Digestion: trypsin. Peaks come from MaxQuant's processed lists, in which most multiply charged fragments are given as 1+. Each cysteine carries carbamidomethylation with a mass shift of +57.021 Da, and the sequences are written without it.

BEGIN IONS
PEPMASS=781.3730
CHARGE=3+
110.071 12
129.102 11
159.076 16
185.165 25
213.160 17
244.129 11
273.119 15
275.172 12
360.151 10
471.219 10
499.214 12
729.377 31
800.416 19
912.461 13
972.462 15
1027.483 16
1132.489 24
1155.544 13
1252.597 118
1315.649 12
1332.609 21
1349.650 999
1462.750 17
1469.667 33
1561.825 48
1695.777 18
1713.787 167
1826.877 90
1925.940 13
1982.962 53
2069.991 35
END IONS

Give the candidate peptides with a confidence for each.
TGNSGVIPFHSLCGDAPEVEQK
Est. probability: 99%

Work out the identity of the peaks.
- 110.071: immonium H
- 129.102: y1-H2O
- 159.076: b2
- 244.129: int SGV
- 273.119: b3
- 275.172: y2
- 360.151: b4
- 499.214: b6-NH3
- 729.377: y6
- 800.416: y7
- 972.462: y9
- 1132.489: y10
- 1332.609: y12
- 1469.667: y13
- 1695.777: y15-H2O
- 1713.787: y15
- 1826.877: y16
- 1925.940: y17
- 1982.962: y18
- 2069.991: y19

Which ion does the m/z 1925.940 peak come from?
m/z 1925.940, ion y17, the last 17 residues (VIPFHSLCGDAPEVEQK), charge 1+.

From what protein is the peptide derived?
U2 snRNP-associated SURP motif-containing protein-like isoform X1 (LOC104237734, A0A1U7XUS8, Nicotiana sylvestris), residues 581 to 602 (shared; other genes: 1).

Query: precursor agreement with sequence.
Calc. m/z 781.3742, error -1.6 ppm.